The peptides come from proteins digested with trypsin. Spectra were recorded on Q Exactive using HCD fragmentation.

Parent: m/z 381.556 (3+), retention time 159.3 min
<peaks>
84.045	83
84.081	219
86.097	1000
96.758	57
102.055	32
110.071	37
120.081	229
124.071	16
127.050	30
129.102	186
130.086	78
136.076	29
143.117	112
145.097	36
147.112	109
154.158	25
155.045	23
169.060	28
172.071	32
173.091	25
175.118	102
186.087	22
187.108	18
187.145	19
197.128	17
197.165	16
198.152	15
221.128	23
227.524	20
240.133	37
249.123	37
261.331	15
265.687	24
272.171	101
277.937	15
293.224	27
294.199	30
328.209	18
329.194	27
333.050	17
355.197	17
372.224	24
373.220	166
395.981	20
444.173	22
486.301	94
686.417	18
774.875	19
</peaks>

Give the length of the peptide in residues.
11 residues in total.

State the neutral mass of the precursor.
1141.646 Da, the result of (m/z minus 1.00728) times 3.

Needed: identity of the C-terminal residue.
The residue is arginine (R).

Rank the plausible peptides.
GNLTASLITPR
Posterior probability: 0.99

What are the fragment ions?
imm L/I (86.097); int(TA-CO) (145.097); b2-NH3 (155.045); b2 (172.071); int(TA) (173.091); y1 (175.118); y2 (272.171); y3 (373.220); y4 (486.301); y6 (686.417)

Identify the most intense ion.
Peak at m/z 86.097, assigned imm L/I: the immonium ion of leucine or isoleucine.

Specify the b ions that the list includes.
b2.